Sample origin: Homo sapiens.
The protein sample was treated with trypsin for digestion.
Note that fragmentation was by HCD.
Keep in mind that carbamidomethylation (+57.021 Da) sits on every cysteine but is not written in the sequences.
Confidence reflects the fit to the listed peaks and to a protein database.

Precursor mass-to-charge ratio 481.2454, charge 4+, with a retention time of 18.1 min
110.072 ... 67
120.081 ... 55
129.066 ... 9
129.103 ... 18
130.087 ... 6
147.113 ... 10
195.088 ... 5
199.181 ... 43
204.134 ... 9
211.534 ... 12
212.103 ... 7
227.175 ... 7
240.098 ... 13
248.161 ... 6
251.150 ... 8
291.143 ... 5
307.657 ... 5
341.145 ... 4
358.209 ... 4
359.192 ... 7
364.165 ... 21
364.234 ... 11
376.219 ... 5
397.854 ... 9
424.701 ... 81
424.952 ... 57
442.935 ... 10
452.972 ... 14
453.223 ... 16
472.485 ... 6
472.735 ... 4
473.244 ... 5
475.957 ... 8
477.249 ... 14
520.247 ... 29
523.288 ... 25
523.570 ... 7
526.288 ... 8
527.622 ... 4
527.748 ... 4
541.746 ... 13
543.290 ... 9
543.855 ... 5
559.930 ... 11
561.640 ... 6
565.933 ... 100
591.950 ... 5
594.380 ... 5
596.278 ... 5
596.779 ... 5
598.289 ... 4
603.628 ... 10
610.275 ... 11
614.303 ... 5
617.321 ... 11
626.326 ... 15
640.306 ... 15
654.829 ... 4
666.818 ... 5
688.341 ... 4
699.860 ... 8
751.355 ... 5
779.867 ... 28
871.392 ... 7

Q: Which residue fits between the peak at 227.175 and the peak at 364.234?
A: Peak-to-peak difference 137.059; matches histidine (H), residue mass 137.059.

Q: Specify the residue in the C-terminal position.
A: It is lysine (K).

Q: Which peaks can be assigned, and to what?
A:
147.113	y1 +K
204.134	y2 +G
364.165	y3 +C
477.249	y4 +I
614.303	y5 +H
307.657	y5++
871.392	y7 +PC
751.355	y12++
779.867	y13++ +G
520.247	y13+++
565.933	y14+++ +H
424.701	y14++++
603.628	y15+++ +L
452.972	y15++++
227.175	b2 +LL
364.234	b3 +H
526.288	b9++
654.829	b11++ +PC
129.103	y1-H2O
130.087	y1-NH3
199.181	a2
195.088	int HG
251.150	int LH
110.072	H immonium
120.081	F immonium
424.952	y14++++ isotope
453.223	y15++++ isotope

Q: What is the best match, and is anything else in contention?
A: LLHGTERPFPCHICGK - 0.99